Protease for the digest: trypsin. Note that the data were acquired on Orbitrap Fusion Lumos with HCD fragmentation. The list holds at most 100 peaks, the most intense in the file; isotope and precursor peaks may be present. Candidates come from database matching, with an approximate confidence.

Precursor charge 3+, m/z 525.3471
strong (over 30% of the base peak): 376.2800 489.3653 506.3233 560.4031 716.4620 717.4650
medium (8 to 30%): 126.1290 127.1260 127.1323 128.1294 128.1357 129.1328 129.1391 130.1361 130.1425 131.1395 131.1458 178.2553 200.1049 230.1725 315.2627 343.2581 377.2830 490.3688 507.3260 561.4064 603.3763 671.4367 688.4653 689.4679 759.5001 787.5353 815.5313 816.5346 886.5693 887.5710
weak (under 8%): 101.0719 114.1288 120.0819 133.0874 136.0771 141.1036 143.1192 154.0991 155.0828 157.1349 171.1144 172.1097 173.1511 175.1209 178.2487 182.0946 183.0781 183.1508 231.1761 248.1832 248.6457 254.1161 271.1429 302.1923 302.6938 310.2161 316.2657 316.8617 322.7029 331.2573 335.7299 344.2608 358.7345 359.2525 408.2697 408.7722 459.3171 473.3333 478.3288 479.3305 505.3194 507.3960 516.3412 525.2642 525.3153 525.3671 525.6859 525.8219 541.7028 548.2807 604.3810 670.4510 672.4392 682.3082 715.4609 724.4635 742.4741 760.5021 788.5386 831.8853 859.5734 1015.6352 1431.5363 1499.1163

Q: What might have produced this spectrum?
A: (+229.16)-LYPLVAQAIK(+229.16) (99%)

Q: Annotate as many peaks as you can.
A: 376.2800 = y_1, 489.3653 = y_2, 560.4031 = y_3, 688.4653 = y_4, 759.5001 = y_5, 343.2581 = b_1, 506.3233 = b_2, 603.3763 = b_3, 716.4620 = b_4, 815.5313 = b_5, 886.5693 = b_6, 359.2525 = y_1-NH3, 670.4510 = y_4-H2O, 671.4367 = y_4-NH3, 742.4741 = y_5-NH3, 315.2627 = a_1, 478.3288 = a_2, 787.5353 = a_5, 143.1192 = internal VA-CO, 171.1144 = internal VA, 172.1097 = internal AQ-CO, 200.1049 = internal AQ, 271.1429 = internal AQA, 310.2161 = internal PLV, 101.0719 = immonium Q, 136.0771 = immonium Y, 230.1725 = whole tag, 126.1290 = reporter, 127.1260 = reporter, 127.1323 = reporter, 128.1294 = reporter, 128.1357 = reporter, 129.1328 = reporter, 129.1391 = reporter, 130.1361 = reporter, 130.1425 = reporter, 131.1395 = reporter, 131.1458 = reporter, 231.1761 = whole tag+i, 316.2657 = a_1+i, 344.2608 = b_1+i, 377.2830 = y_1+i, 479.3305 = a_2+i, 490.3688 = y_2+i, 507.3260 = b_2+i, 561.4064 = y_3+i, 604.3810 = b_3+i, 672.4392 = y_4-NH3+i, 689.4679 = y_4+i, 717.4650 = b_4+i, 760.5021 = y_5+i, 788.5386 = a_5+i, 816.5346 = b_5+i, 887.5710 = b_6+i

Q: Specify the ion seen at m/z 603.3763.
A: The peak at m/z 603.3763 is b_3: the first 3 residues (LYP), charge 1+.

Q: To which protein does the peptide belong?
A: Arginase (Dhaf_0755, B8FW33), residues 79 to 88.

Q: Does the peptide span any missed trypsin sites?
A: No.

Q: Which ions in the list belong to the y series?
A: y1, y2, y3, y4 and y5.